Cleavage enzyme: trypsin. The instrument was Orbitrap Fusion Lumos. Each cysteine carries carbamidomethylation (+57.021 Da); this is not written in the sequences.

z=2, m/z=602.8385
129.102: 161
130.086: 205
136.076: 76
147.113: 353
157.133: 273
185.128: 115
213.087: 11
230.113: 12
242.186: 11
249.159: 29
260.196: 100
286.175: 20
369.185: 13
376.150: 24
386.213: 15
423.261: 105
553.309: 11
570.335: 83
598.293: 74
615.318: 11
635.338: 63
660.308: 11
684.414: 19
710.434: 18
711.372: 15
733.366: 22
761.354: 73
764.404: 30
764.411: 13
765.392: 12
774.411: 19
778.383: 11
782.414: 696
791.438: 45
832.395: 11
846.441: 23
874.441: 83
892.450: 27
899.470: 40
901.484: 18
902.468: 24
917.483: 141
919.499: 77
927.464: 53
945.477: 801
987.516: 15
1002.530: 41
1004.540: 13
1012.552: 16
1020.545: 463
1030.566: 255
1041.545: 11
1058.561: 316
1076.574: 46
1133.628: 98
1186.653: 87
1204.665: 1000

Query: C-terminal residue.
It is lysine (K).

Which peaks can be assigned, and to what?
147.113 y1, 260.196 y2, 423.261 y3, 635.338 y5, 791.438 y6, 919.499 y7, 1020.545 y8, 1133.628 y9, 185.128 b2, 286.175 b3, 570.335 b5, 782.414 b7, 945.477 b8, 1058.561 b9, 129.102 y1-H2O, 130.086 y1-NH3, 242.186 y2-H2O, 774.411 y6-NH3, 901.484 y7-H2O, 902.468 y7-NH3, 1002.530 y8-H2O, 553.309 b5-NH3, 764.404 b7-H2O, 765.392 b7-NH3, 927.464 b8-H2O, 157.133 a2, 917.483 a8, 1030.566 a9, 1204.665 precursor, 213.087 internal PD, 230.113 internal TQ, 369.185 internal RPD, 376.150 internal PDY, 386.213 internal TQR, 136.076 imm. Y

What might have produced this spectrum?
ALTQRPDYIK, 0.99

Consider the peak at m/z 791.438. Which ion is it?
m/z 791.438 is assigned as y6, that is, the last 6 residues (RPDYIK), charge 1+.

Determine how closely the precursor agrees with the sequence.
The mass error is +1.1 ppm, as the calculated m/z is 602.8379.

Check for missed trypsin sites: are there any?
Zero.